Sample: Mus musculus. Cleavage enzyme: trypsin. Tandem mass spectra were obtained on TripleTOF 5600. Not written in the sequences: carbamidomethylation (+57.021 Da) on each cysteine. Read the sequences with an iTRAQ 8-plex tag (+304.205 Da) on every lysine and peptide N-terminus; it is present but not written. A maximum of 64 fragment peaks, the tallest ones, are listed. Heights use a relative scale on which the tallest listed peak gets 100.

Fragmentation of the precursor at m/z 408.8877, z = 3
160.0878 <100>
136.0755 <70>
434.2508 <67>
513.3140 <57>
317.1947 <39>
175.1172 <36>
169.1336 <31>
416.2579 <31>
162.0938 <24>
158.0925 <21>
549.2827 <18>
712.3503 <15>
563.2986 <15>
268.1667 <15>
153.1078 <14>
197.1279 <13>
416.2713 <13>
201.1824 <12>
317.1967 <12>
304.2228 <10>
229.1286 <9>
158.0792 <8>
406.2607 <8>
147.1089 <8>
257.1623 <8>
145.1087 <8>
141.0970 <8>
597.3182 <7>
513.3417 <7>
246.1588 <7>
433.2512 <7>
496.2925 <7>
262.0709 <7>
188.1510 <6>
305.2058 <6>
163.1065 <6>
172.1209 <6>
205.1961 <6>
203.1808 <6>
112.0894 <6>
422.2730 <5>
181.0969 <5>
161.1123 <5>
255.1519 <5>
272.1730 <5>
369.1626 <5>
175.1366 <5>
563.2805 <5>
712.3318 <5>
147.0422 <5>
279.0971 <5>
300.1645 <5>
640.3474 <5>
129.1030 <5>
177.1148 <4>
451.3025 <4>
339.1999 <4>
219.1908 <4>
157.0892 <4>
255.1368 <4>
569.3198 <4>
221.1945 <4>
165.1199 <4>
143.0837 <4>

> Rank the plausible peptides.
EYDPVAAR (0.99)

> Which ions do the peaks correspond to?
175.12 y1; 246.16 y2; 317.19 y3; 416.26 y4; 513.31 y5; 257.16 y5^2; 434.25 b1; 597.32 b2; 712.35 b3; 158.09 y1-NH3; 229.13 y2-NH3; 300.16 y3-NH3; 496.29 y5-NH3; 406.26 a1; 569.32 a2; 169.13 int(PV-CO); 197.13 int(PV); 268.17 int(PVA); 279.10 int(YD); 339.20 int(PVAA); 136.08 immonium Y